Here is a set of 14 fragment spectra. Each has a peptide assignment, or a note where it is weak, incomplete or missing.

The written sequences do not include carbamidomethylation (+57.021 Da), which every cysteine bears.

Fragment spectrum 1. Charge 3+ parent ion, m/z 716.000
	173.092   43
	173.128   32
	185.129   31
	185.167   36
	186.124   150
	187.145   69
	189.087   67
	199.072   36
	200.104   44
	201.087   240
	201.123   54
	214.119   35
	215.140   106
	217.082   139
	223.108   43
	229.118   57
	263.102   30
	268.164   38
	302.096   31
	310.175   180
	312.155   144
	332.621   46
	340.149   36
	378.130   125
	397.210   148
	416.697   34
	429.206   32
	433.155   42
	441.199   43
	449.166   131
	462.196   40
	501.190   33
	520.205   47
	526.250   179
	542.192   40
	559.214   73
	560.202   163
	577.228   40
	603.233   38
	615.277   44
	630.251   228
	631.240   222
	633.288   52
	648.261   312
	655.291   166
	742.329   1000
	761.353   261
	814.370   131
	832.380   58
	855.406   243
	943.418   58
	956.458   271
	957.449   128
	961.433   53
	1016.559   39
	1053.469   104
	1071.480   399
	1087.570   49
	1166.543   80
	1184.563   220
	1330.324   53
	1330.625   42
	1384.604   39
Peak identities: none
Top hit: no reliable match
Observed mass: 2144.978 Da

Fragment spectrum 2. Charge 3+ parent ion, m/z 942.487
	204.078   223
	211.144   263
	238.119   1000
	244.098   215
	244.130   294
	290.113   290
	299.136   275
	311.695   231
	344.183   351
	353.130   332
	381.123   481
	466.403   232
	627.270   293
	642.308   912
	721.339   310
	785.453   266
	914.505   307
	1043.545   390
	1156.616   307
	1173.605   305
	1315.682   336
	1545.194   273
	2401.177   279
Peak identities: none
Top hit: unknown
Observed mass: 2824.439 Da

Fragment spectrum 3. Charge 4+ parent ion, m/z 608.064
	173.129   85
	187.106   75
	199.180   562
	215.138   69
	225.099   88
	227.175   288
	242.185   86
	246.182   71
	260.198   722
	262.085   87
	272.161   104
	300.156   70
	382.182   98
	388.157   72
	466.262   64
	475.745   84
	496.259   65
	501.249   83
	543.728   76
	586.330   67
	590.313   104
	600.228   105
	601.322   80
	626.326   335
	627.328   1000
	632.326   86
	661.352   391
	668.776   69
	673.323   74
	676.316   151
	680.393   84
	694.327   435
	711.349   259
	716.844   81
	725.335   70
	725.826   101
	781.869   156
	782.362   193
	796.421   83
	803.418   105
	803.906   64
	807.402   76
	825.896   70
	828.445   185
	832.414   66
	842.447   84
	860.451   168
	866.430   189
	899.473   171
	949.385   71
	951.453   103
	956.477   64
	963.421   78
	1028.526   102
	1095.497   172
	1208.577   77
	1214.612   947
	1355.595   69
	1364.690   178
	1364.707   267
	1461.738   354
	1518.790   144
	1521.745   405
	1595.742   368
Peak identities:
y2 +VK	246.182
y4 +GY	466.262
y6 +TL	680.393
y12	1364.707
y13 +P	1461.738
y14 +G	1518.790
y15 2+ +S	803.418
b4	496.259
b6 +QS	711.349
b12 2+	632.326
b2-H2O	225.099
b3-NH3	382.182
b6-NH3	694.327
b7-NH3	807.402
b9-NH3	951.453
b9-H2O 2+	475.745
b16-H2O 2+	866.430
internal-TLG	272.161
Top hit: QNRPQSISGPPTENKDTLGYVK (confidence 90%)
Modifications: none; Formula: C104H169N31O36; Observed mass: 2428.227 Da; Order taken from the database: Q1-P4, Q5-S6, P11-T12, E13-D16, T17-L18, G19-Y20, V21-K22

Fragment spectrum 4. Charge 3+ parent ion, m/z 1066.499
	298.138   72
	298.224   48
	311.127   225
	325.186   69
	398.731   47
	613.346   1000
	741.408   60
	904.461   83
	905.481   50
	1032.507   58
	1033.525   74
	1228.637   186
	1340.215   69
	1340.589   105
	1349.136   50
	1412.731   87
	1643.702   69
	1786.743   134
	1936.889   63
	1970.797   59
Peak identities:
y5	613.346
y6 +Q	741.408
y7 +Y	904.461
y8 +Q	1032.507
y10 +PV	1228.637
y12 +PS	1412.731
b3-H2O	298.138
internal-PVQ	325.186
Top hit: DSISSQASSYHVSEYGSPSPVQYQPPPFR (confidence 60%)
Observed mass: 3196.475 Da

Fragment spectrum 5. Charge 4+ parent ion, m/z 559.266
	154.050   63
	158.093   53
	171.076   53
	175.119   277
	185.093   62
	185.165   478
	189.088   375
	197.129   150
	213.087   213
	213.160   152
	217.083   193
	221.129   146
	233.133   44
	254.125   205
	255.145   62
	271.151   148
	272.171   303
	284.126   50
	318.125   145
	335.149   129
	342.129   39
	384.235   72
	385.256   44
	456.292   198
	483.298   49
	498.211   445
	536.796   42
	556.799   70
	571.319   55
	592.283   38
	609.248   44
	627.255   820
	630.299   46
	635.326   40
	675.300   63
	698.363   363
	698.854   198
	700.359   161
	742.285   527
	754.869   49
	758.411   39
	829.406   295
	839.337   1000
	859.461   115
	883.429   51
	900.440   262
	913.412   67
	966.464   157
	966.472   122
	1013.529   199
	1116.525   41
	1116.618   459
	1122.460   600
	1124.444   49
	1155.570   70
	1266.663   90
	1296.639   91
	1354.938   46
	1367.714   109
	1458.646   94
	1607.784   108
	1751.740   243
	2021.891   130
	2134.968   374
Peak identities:
y1 +R	175.119
y2 +C	335.149
y3 +Y	498.211
y4 +E	627.255
y5 +D	742.285
y6 +P	839.337
y9 +PGE	1122.460
y15	1751.740
y17 +NR	2021.891
y18 +L	2134.968
b2 +VL	213.160
b4 +NR	483.298
b10 2+	556.799
b12 +PG	1266.663
b13 2+ +E	698.363
b15 +PD	1607.784
y1-NH3	158.093
y2-NH3	318.125
y4-H2O	609.248
a2	185.165
internal-DP-CO	185.093
internal-DP	213.087
internal-NR	271.151
internal-PGE	284.126
internal-EPD	342.129
internal-LNR	384.235
internal-PGGFRD	630.299
Top hit: VLNRPGGFRDPGEPDEYCR (confidence 99%)
Modifications: only the fixed ones; Formula: C95H144N30O31S; Observed mass: 2233.035 Da; Order taken from the database: N3-R4, P5-D10, P11-G12

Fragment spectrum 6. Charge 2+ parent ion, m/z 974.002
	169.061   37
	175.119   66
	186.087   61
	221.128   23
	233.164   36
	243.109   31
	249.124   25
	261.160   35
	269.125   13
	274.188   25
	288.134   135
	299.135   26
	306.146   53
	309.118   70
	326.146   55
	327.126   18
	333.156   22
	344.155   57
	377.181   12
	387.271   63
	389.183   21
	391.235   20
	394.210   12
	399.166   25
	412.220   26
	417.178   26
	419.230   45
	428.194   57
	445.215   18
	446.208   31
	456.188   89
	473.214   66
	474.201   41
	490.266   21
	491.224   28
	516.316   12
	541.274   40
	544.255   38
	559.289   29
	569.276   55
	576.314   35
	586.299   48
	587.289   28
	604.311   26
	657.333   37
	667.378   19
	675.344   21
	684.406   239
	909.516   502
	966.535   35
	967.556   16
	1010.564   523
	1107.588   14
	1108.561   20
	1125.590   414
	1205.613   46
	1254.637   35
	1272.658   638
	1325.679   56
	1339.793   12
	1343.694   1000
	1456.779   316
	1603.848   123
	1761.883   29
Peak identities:
y1 +R	175.119
y2 +V	274.188
y3 +L	387.271
y4 +E	516.316
y6 +PA	684.406
y8 +PQ	909.516
y9 +T	1010.564
y10 +D	1125.590
y11 +F	1272.658
y12 +A	1343.694
y13 +I	1456.779
y14 +F	1603.848
b2 +GQ	186.087
b3 +G	243.109
b4 +T	344.155
b5 +F	491.224
b6 +I	604.311
b7 +A	675.344
y6-NH3	667.378
y10-H2O	1107.588
y10-NH3	1108.561
y11-H2O	1254.637
y12-H2O	1325.679
b2-NH3	169.061
b4-H2O	326.146
b4-NH3	327.126
b5-H2O	473.214
b5-NH3	474.201
b6-H2O	586.299
b7-H2O	657.333
a6	576.314
internal-TF-CO	221.128
internal-FI-CO	233.164
internal-TF	249.124
internal-FI	261.160
internal-GTF-H2O	288.134
internal-GTF	306.146
internal-PQPA	394.210
internal-GTFI	419.230
Top hit: GQGTFIAFDTPQPAELVR (confidence 99%)
Modifications: none; Formula: C88H135N23O27; Observed mass: 1945.989 Da; Order taken from the database: G1-Q2, P11-Q12, P13-A14

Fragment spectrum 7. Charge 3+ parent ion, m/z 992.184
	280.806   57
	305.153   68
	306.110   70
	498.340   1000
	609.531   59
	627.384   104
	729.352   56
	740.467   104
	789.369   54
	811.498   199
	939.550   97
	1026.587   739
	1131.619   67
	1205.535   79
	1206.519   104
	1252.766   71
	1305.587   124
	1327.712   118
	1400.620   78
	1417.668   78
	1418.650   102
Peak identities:
y4	498.340
y5 +E	627.384
y6 +L	740.467
y7 +A	811.498
y8 +Q	939.550
y9 +S	1026.587
y11 +LL	1252.766
b10	1205.535
b12 +VI	1417.668
b12-NH3	1400.620
b13-NH3 2+	729.352
internal-GTM(ox)	306.110
Top hit: ENFHTVFDTNVIGTM(ox)LLSQALEPLLR (confidence 90%)
Modifications: oxidation on M15; Formula: C133H212N34O41S; Observed mass: 2973.530 Da; Order taken from the database: E1-N10, V11-I12, G13-M15, P23-R26

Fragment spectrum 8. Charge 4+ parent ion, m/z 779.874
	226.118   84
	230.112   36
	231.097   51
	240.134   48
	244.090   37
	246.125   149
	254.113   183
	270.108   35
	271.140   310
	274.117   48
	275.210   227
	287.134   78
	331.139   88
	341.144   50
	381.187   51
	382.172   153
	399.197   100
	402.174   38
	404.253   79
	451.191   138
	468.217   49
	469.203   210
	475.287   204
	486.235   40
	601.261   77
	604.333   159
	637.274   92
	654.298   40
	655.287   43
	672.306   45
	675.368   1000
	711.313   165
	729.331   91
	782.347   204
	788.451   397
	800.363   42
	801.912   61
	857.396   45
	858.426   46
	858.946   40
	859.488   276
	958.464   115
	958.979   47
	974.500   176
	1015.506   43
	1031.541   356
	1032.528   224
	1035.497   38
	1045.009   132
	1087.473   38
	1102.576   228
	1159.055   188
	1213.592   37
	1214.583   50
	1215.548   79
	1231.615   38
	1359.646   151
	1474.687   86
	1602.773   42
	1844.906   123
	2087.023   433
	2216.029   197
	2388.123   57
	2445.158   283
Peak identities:
y2 +KK	275.210
y3 +E	404.253
y4 +A	475.287
y5 +E	604.333
y6 +A	675.368
y7 +I	788.451
y8 +A	859.488
y9 +D	974.500
y10 +G	1031.541
y11 +A	1102.576
y14 +DEQ	1474.687
y15 +K	1602.773
y15 2+	801.912
y17 +EL	1844.906
y19 2+ +NA	1015.506
y20 +G	2087.023
y21 +E	2216.029
y22 2+ +T	1159.055
y23 +A	2388.123
y24 +G	2445.158
y26 2+ +SW	1359.646
b3 +QAA	271.140
b4 +Q	399.197
b5 +S	486.235
b6 +W	672.306
b7 +G	729.331
b8 +A	800.363
b11 +TEG	1087.473
y12-NH3	1213.592
y20-NH3 2+	1035.497
y24-NH3 2+	1214.583
b3-NH3	254.113
b4-H2O	381.187
b4-NH3	382.172
b5-H2O	468.217
b5-NH3	469.203
b6-H2O	654.298
b6-NH3	655.287
b7-H2O	711.313
b8-H2O	782.347
internal-GAT	230.112
internal-TE	231.097
internal-AGD	244.090
internal-SW-CO	246.125
internal-SW	274.117
internal-AQS	287.134
internal-SWG	331.139
internal-QSW	402.174
Top hit: QAAQSWGATEGNAELKDEQAGDAIAEAEKK (confidence 99%)
Modifications: none; Formula: C130H206N38O51; Observed mass: 3115.467 Da; Order taken from the database: Q1-A3, N12-A13, E14-L15, D17-Q19

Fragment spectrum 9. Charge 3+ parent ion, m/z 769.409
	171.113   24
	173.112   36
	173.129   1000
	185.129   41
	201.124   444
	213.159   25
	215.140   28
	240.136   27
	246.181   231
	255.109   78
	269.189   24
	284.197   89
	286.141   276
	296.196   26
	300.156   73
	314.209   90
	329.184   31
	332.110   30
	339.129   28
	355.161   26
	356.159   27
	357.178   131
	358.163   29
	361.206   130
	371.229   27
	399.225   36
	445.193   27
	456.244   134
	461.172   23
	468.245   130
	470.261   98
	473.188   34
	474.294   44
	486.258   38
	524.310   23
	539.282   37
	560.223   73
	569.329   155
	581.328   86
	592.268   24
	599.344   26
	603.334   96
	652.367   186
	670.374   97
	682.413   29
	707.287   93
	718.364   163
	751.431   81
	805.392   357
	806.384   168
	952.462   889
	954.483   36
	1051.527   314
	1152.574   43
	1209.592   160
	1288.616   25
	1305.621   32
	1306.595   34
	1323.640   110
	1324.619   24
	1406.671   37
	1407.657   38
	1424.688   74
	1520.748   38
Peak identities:
y2 +VK	246.181
y3 +D	361.206
y4 +L	474.294
y5 +E	603.334
y6 +D	718.364
y7 +S	805.392
y8 +F	952.462
y9 +V	1051.527
y10 +T	1152.574
y11 +G	1209.592
y12 +N	1323.640
y13 +T	1424.688
b2 +SI	201.124
b3 +L	314.209
b4 +G	371.229
b5 +D	486.258
b6 +L	599.344
b7 +A	670.374
y12-H2O	1305.621
y12-NH3	1306.595
y13-H2O	1406.671
y13-NH3	1407.657
y14-NH3	1520.748
b3-H2O	296.196
b5-H2O	468.245
b6-H2O	581.328
b7-H2O	652.367
b8-H2O	751.431
a2	173.129
internal-LG	171.113
internal-LA	185.129
internal-VL	213.159
internal-LT	215.140
internal-ILG	284.197
internal-LGD	286.141
internal-DLA	300.156
internal-LTN	329.184
internal-SDE	332.110
internal-GDLA	357.178
internal-DEL	358.163
internal-ILGD	399.225
internal-SDEL	445.193
internal-DELD	473.188
Top hit: SILGDLAVLTNGTVFSDELDVK (confidence 99%)
Modifications: none; Formula: C102H168N24O36; Observed mass: 2305.205 Da; Order taken from the database: S1-I2, V8-L9, V21-K22

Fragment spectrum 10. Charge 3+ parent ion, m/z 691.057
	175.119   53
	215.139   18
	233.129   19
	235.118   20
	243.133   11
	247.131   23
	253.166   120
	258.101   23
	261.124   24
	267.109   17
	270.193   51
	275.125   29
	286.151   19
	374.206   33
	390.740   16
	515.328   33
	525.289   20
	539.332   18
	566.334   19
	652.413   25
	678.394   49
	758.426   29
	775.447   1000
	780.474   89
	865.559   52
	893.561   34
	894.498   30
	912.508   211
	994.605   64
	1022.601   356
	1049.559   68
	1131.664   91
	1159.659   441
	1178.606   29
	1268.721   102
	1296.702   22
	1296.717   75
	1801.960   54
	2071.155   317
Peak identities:
y1 +R	175.119
y4 +LVQ	515.328
y5 +Y	678.394
y6 +P	775.447
y7 +H	912.508
y8 +H	1049.559
y8 2+	525.289
y9 +E	1178.606
y15	1801.960
b2 +IR	270.193
b5 +PAT	539.332
b6 +L	652.413
b7 +Q	780.474
b7 2+	390.740
b8 +I	893.561
b9 +E	1022.601
b10 +H	1159.659
b11 +H	1296.717
y2-NH3	286.151
y6-NH3	758.426
b2-NH3	253.166
a8	865.559
a9	994.605
a10	1131.664
a11	1268.721
p	2071.155
internal-TL	215.139
internal-PY-CO	233.129
internal-HP	235.118
internal-IE	243.133
internal-HH-CO	247.131
internal-PY	261.124
internal-EH	267.109
internal-HH	275.125
internal-PYL	374.206
Top hit: IRPATLQIEHHPYLVQR (confidence 99%)
Modifications: none; Formula: C94H151N29O24; Observed mass: 2070.149 Da; Order taken from the database: I1-R2, P3-T5, L14-Q16

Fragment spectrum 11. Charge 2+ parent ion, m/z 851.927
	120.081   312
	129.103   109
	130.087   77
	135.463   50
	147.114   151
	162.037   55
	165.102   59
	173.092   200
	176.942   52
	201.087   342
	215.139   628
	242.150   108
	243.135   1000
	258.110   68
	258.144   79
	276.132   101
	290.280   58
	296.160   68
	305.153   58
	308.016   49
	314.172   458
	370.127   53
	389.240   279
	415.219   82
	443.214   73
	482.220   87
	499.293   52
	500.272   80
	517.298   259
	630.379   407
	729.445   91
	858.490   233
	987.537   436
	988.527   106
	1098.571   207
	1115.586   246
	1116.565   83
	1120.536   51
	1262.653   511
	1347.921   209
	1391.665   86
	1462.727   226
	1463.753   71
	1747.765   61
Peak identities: none
Top hit: unassigned
Observed mass: 1701.839 Da

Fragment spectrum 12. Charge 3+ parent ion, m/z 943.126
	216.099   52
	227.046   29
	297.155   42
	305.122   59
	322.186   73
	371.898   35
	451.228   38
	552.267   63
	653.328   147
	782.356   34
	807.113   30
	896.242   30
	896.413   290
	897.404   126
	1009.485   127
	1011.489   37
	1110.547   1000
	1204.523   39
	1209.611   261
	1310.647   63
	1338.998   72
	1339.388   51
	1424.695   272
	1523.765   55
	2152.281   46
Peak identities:
y2 +FR	322.186
y3 +E	451.228
y4 +T	552.267
y5 +T	653.328
y6 +E	782.356
y7 +N	896.413
y8 +L	1009.485
y9 +T	1110.547
y10 +V	1209.611
y11 +T	1310.647
y12 +N	1424.695
y13 +V	1523.765
b13	1204.523
internal-QS	216.099
Top hit: SAAQSSTQTNNGGVVNTVTLNETTEFR as its M+1 isotope (confidence 90%)
Modifications: none; Formula: C115H188N36O47; Observed mass: 2826.356 Da (M+1 peak); Order taken from the database: S1-G13, F26-R27

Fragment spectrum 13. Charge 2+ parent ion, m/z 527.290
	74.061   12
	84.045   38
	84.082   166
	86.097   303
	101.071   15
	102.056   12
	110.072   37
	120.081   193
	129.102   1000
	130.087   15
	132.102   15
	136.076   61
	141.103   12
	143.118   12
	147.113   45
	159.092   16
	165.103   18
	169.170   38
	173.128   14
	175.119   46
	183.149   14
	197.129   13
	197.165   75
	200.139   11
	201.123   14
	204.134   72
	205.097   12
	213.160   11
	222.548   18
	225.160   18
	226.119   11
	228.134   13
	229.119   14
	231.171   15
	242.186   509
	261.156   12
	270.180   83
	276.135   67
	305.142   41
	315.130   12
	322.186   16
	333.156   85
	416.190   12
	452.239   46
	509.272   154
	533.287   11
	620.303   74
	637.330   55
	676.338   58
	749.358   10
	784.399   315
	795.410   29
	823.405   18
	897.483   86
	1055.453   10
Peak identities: none
Top hit: not identified
Observed mass: 1052.565 Da

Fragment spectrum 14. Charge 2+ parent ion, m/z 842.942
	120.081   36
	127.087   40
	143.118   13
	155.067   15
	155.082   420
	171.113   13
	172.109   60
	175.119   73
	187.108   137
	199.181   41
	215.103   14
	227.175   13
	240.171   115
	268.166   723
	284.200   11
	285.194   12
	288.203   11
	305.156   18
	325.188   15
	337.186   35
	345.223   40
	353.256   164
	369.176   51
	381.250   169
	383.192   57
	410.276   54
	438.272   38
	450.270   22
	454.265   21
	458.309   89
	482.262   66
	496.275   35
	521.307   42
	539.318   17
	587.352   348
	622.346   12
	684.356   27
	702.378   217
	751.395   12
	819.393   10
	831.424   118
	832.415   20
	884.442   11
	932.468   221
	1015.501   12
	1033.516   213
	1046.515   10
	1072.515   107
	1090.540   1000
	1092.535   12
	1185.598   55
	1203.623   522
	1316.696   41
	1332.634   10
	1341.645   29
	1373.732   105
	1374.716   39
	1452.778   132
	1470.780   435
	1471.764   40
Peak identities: none
Top hit: none found
Observed mass: 1683.869 Da

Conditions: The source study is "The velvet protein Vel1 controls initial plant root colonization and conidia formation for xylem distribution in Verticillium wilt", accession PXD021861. The origin of the sample is Verticillium dahliae JR2. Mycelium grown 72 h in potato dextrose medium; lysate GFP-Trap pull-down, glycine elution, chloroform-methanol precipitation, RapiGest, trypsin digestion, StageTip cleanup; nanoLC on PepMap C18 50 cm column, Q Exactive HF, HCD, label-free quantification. Digested with trypsin. Spectra from Q Exactive HF. The software merged each recognised isotope cluster into one peak at charge 1.